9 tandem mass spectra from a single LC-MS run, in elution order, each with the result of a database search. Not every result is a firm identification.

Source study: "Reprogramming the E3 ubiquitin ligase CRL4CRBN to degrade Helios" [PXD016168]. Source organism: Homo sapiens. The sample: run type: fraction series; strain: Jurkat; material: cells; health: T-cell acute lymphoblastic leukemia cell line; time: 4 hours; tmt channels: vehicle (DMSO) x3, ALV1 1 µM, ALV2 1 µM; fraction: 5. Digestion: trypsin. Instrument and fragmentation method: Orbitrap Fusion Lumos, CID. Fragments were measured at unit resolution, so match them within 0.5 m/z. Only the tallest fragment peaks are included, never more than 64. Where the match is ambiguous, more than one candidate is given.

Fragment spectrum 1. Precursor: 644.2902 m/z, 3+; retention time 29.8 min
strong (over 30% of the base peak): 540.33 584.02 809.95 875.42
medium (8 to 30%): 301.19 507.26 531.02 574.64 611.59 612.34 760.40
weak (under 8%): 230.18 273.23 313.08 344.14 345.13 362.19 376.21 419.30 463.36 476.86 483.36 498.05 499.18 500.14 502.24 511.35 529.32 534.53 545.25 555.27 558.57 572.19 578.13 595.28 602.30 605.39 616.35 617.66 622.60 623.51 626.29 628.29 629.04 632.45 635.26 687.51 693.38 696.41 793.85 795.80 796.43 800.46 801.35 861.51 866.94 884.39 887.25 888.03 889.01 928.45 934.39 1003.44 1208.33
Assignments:
y2 +MY	313.08
y4 +QV	540.33
y12²⁺	793.85
b1 +[TMT6plex]-D	345.13
b3 +LH	595.28
b6²⁺ +QNC[Carbamidomethyl]	499.18
b8²⁺ +PH	616.35
b9²⁺ +C[Carbamidomethyl]	696.41
b10²⁺ +Q	760.40
b10³⁺	507.26
b11²⁺ +V	809.95
b12²⁺ +M	875.42
b12³⁺	584.02
Leading candidate: [TMT6plex]-DLHQNC[Carbamidomethyl]PHC[Carbamidomethyl]QVMY
Confidence: very high
PTMs: a TMT 6/10/11-plex tag on the N-terminus, carbamidomethylation on C6 and carbamidomethylation on C9 | Elemental formula: C78[13C]4H124N23[15N]O24S3 | Calculated mass: 1929.8487 Da | Precursor error: +0.0 ppm | Bonds covered: 8 of 12 | Source protein: Protein-lysine N-trimethyltransferase SMYD5 (SMYD5, Q6GMV2) | Taxon: Homo sapiens

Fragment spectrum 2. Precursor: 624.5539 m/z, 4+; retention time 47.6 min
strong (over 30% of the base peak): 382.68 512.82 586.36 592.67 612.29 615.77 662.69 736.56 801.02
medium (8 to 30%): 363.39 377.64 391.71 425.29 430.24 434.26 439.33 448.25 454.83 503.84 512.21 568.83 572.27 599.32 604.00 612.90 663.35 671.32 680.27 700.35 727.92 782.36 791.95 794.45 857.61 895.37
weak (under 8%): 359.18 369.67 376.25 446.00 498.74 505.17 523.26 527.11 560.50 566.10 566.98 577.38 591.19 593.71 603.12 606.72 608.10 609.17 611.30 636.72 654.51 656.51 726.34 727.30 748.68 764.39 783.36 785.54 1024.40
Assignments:
y3 +PSR	359.18
y4 +A	430.24
y6 +GV	586.36
y7 +N	700.35
y9²⁺ +AH	454.83
y11²⁺ +ID	568.83
y12²⁺ +S	612.29
y13²⁺ +T	662.69
y14²⁺ +F	736.56
y15²⁺ +E	801.02
y16²⁺ +I	857.61
y16³⁺	572.27
b5	782.36
b5²⁺	391.71
b6 +I	895.37
b6²⁺	448.25
b7 +E	1024.40
b10²⁺ +FTS	680.27
b12²⁺ +ID	794.45
y15-H2O²⁺	791.95
b5-H2O	764.39
b10-H2O²⁺	671.32
y10²⁺ or y5-NH3	512.21
b5 M+1	783.36
Leading candidate: [TMT6plex]-C[Carbamidomethyl]HD[Dehydrated]GTIEFTSIDAHNGVAPSR
Confidence: low
Alternatives: [TMT6plex]-C[Carbamidomethyl]HDGT[Dehydrated]IEFTSIDAHNGVAPSR - very low
Source protein: Serine/threonine-protein kinase VRK1 (VRK1, Q99986) | Taxon: Homo sapiens

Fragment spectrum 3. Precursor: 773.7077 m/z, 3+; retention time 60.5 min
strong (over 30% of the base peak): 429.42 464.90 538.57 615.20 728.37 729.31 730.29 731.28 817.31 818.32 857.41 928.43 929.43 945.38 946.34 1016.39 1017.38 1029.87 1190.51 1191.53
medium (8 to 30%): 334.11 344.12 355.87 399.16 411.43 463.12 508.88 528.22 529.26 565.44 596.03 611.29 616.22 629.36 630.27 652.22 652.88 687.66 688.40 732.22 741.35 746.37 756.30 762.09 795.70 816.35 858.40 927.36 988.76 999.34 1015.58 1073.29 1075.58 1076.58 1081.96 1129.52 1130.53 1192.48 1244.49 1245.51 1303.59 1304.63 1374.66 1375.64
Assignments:
y3 +HSR	399.16
y5 +SE	615.20
y6 +N[Deamidated]	730.29
y7 +S	817.31
y8 +Q	945.38
y9 +A	1016.39
y9²⁺	508.88
y10 +L	1129.52
y10²⁺	565.44
y11 +D	1244.49
y18²⁺	988.76
b1 +[TMT6plex]-N	344.12
b4 +PST	629.36
b5 +V	728.37
b6 +E	857.41
b7 +A	928.43
b8 +F	1075.58
b9 +D	1190.51
b9²⁺	596.03
b10 +L	1303.59
b10²⁺	652.22
b11 +A	1374.66
b17²⁺	1029.87
b18²⁺ +S	1073.29
y8-H2O	927.36
y9-NH3	999.34
b4-H2O	611.29
b7²⁺ or y12³⁺	464.90
y4 or b3	528.22
y5 M+1	616.22
b4 M+1	630.27
y6 M+1	731.28
y7 M+1	818.32
b6 M+1	858.40
b7 M+1	929.43
y8 M+1	946.34
y9 M+1	1017.38
y11 M+1	1245.51
Leading candidate: [TMT6plex]-NPSTVEAFDLAQSN[Deamidated]SEHSR
Confidence: high
Alternatives: [TMT6plex]-NPSTVEAFDLAQ[Deamidated]SNSEHSR - very low
PTMs: a TMT 6/10/11-plex tag on the N-terminus and deamidation on N14 | Elemental formula: C94[13C]4H152N27[15N]O37 | Calculated mass: 2318.0978 Da | Precursor error: +1.5 ppm | Bonds covered: 15 of 18 | Source protein: Phosphoribosylformylglycinamidine synthase (PFAS, O15067) | Taxon: Homo sapiens

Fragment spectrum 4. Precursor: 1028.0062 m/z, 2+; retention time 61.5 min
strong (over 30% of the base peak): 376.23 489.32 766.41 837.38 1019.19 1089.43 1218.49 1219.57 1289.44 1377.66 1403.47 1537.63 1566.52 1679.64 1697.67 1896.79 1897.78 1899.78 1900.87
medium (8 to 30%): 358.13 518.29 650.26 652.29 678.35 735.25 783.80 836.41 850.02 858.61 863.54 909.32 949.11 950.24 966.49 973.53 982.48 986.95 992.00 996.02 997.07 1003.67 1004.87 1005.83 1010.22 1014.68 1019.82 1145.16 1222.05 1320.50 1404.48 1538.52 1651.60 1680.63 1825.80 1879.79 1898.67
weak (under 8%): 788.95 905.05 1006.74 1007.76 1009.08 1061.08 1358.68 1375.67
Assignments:
y1 +K[TMT6plex]	376.23
y2 +I	489.32
y3 +Y	652.29
y4 +N	766.41
y5 +A	837.38
y6 +E	966.49
y9 +D[Dehydrated]GV	1219.57
y10 +T	1320.50
y11 +G	1377.66
y12 +C[Carbamidomethyl]	1537.63
y13 +C[Carbamidomethyl]	1697.67
b1 +[TMT6plex]-Q	358.13
b2 +C[Carbamidomethyl]	518.29
b3 +C[Carbamidomethyl]	678.35
b4 +G	735.25
b5 +T	836.41
b8 +D[Dehydrated]GV	1089.43
b9 +E	1218.49
b10 +A	1289.44
b11 +N	1403.47
b12 +Y	1566.52
b13 +I	1679.64
a3	650.26
a11	1375.67
p-H2O²⁺	1019.19
b11 M+1	1404.48
y12 M+1	1538.52
Leading candidate: [TMT6plex]-QC[Carbamidomethyl]C[Carbamidomethyl]GTD[Dehydrated]GVEANYIK[TMT6plex]
Confidence: high
PTMs: a TMT 6/10/11-plex tag on the N-terminus, carbamidomethylation on C2, carbamidomethylation on C3, dehydration on D6 and a TMT 6/10/11-plex tag on K14 | Elemental formula: C81[13C]8H141N21[15N]2O28S2 | Calculated mass: 2053.9967 Da | Precursor error: +0.6 ppm | Bonds covered: 11 of 13 | Source protein: Splicing factor 3B subunit 1 (SF3B1, O75533) | Taxon: Homo sapiens

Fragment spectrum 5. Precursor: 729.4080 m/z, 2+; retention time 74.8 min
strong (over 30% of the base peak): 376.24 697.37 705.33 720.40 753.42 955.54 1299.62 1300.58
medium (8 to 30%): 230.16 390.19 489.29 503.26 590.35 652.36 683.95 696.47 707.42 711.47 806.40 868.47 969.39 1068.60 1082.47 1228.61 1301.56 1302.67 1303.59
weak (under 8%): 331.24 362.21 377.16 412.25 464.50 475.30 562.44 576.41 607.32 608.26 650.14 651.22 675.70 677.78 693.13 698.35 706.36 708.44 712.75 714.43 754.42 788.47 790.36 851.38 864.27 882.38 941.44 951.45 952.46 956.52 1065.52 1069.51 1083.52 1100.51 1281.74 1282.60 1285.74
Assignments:
y1 +K[TMT6plex]	376.24
y2 +L	489.29
y3 +Y	652.36
y4 +T	753.42
y5 +D	868.47
y6 +S	955.54
y7 +L	1068.60
b1 +[TMT6plex]-C[Carbamidomethyl]	390.19
b2 +L	503.26
b3 +S	590.35
b4 +D	705.33
b5 +T	806.40
b6 +Y	969.39
b7 +L	1082.47
y5-NH3	851.38
b5-H2O	788.47
b6-H2O	951.45
b7-NH3	1065.52
a1	362.21
a2	475.30
a3	562.44
a6	941.44
p-H2O²⁺	720.40
y1 M+1	377.16
b4 M+1	706.36
y4 M+1	754.42
y6 M+1	956.52
y7 M+1	1069.51
b7 M+1	1083.52
Leading candidate: [TMT6plex]-C[Carbamidomethyl]LSDTYLK[TMT6plex]
Confidence: very high
PTMs: a TMT 6/10/11-plex tag on the N-terminus, carbamidomethylation on C1 and a TMT 6/10/11-plex tag on K8 | Elemental formula: C59[13C]8H110N12[15N]2O19S | Calculated mass: 1456.8001 Da | Precursor error: +0.9 ppm | Bonds covered: 7 of 7 | Source protein: Mediator of RNA polymerase II transcription subunit 23 (MED23, Q9ULK4) | Taxon: Homo sapiens

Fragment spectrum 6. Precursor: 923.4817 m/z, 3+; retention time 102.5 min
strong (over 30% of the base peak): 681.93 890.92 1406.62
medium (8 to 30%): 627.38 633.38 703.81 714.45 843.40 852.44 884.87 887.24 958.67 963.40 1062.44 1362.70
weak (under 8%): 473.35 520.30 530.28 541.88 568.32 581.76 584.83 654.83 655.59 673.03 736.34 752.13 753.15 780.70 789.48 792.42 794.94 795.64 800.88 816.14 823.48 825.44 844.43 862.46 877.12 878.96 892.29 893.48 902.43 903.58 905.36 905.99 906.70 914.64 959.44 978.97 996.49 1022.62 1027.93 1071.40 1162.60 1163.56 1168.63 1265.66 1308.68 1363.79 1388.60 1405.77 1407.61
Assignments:
y2 +PK[TMT6plex]	473.35
y3 +G	530.28
y4 +P	627.38
y5 +S	714.45
y6 +E	843.40
y9 +PLD	1168.63
y9²⁺	584.83
y10 +P	1265.66
y10²⁺	633.38
y11 +P	1362.70
y11²⁺	681.93
y13²⁺ +PE	794.94
y15²⁺ +PS	887.24
b5	852.44
b7 +SG	996.49
b11	1406.62
b11²⁺	703.81
b15²⁺	905.99
b16²⁺ +D	963.40
b17²⁺ +E	1027.93
y6-H2O	825.44
b3-H3PO4	568.32
b4-NH3	736.34
b9-H2O	1162.60
b9-H3PO4²⁺	541.88
b11-H3PO4	1308.68
b11-H3PO4²⁺	654.83
b12-H3PO4	1405.77
b16-H3PO4²⁺	914.64
b17-H3PO4²⁺	978.97
b18-H3PO4²⁺	1022.62
b18-H2O²⁺	1062.44
y7 or y17²⁺	958.67
p-H3PO4³⁺	890.92
y6 M+1	844.43
y11 M+1	1363.79
b11 M+1	1407.61
Leading candidate: [TMT6plex]-RLS[Phospho]SVSGPSPEPPPLDESPGPK[TMT6plex]
Confidence: very low
Alternatives: [TMT6plex]-RLSSVSGPS[Phospho]PEPPPLDESPGPK[TMT6plex] - very low; [TMT6plex]-RLSS[Phospho]VSGPSPEPPPLDESPGPK[TMT6plex] - very low; [TMT6plex]-RLSSVS[Phospho]GPSPEPPPLDESPGPK[TMT6plex] - very low
Source protein: Caskin-2 (CASKIN2, Q8WXE0) | Taxon: Homo sapiens

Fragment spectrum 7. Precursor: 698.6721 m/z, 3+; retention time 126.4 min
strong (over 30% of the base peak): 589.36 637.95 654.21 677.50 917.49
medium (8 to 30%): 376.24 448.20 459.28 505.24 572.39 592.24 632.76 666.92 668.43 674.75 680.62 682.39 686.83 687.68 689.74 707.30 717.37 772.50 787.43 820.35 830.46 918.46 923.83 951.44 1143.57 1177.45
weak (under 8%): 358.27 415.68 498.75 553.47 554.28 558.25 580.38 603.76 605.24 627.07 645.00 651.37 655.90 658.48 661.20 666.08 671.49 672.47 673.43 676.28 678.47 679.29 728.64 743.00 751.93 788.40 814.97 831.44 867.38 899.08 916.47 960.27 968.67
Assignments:
y3 +SWR	448.20
y4 +G	505.24
y5 +S	592.24
y6 +S[Formyl]	707.30
y7 +I	820.35
y8 +M	951.44
y10 +PE	1177.45
y10²⁺	589.36
y11²⁺ +S	632.76
y12²⁺ +L	689.74
b1 +[TMT6plex]-Q	358.27
b4 +ETE	717.37
b5 +L	830.46
b6 +S	917.49
b8 +PE	1143.57
b8²⁺	572.39
b9²⁺ +M	637.95
b11²⁺ +IS[Formyl]	751.93
b14²⁺ +SGS	867.38
b11-H2O²⁺	743.00
b13-H2O²⁺	814.97
a2	459.28
b5 M+1	831.44
b6 M+1	918.46
Leading candidate: [TMT6plex]-QETELSPEMIS[Formyl]SGSWR
Confidence: high
PTMs: a TMT 6/10/11-plex tag on the N-terminus and formylation on S11 | Elemental formula: C86[13C]4H141N22[15N]O32S | Calculated mass: 2092.9938 Da | Precursor error: +0.3 ppm | Bonds covered: 11 of 15 | Source protein: Phenylalanine--tRNA ligase alpha subunit (FARSA, Q9Y285) | Taxon: Homo sapiens

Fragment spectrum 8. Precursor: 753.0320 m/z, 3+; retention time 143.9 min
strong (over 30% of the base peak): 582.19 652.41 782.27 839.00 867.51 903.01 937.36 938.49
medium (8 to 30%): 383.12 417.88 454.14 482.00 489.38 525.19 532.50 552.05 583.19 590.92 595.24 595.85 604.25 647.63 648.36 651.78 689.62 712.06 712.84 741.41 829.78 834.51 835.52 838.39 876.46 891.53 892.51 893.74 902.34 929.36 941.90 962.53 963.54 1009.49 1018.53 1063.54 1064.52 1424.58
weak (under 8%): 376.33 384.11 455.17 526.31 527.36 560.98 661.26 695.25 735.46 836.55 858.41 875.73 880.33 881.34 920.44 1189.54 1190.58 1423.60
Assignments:
y3 +C[Carbamidomethyl]GM[Oxidation]	383.12
y4 +A	454.14
y5 +A	525.19
y6 +G	582.19
y7 +L	695.25
y9 +QG	880.33
y10 +G	937.36
b6	891.53
b7 +A	962.53
b8 +T	1063.54
b10²⁺ +GS	604.25
b12²⁺ +LG	689.62
b14²⁺ +QG	782.27
b15²⁺ +L	838.39
b17²⁺ +GA	902.34
b18²⁺ +A	938.49
y10-NH3	920.44
b10-H2O	1189.54
b10-NH3	1190.58
y3 M+1	384.11
y4 M+1	455.17
y6 M+1	583.19
b6 M+1	892.51
Leading candidate: [TMT6plex]-QAFTDVATGSLGQGLGAAC[Carbamidomethyl]GM[Oxidation]
Confidence: very high
PTMs: a TMT 6/10/11-plex tag on the N-terminus, carbamidomethylation on C19 and oxidation on M21 | Elemental formula: C91[13C]4H154N25[15N]O33S2 | Calculated mass: 2256.0718 Da | Precursor error: +1.1 ppm | Bonds covered: 11 of 20 | Source protein: Transketolase (TKT, P29401) | Taxon: Homo sapiens

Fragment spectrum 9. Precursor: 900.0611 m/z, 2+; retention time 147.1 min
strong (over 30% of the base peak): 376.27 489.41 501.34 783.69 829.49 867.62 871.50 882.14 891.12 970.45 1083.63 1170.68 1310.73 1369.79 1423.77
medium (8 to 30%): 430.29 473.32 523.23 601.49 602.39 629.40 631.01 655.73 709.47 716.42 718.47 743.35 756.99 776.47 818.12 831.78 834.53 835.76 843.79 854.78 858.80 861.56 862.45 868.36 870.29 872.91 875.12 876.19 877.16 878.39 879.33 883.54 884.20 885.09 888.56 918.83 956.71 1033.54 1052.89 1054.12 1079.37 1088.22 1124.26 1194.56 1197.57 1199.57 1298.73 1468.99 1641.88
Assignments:
y1 +K[TMT6plex]	376.27
y2 +I	489.41
y3 +L	602.39
y4 +N	716.42
y5 +L	829.49
y8 +NQV	1170.68
y9 +Q	1298.73
y10 +A	1369.79
y11 +V	1468.99
b2 +[TMT6plex]-TV	430.29
b3 +A	501.34
b4 +Q	629.40
b5 +N	743.35
b6 +Q	871.50
b7 +V	970.45
b8 +L	1083.63
b9 +N	1197.57
b10 +L	1310.73
b11 +I	1423.77
a3	473.32
p-H2O²⁺	891.12
Leading candidate: [TMT6plex]-TVAQNQVLNLIK[TMT6plex]
Confidence: very high
PTMs: a TMT 6/10/11-plex tag on the N-terminus and a TMT 6/10/11-plex tag on K12 | Elemental formula: C75[13C]8H145N19[15N]2O22 | Calculated mass: 1798.1082 Da | Precursor error: -0.3 ppm | Bonds covered: 11 of 11 | Source protein: Replication protein A 32 kDa subunit (RPA2, P15927) | Taxon: Homo sapiens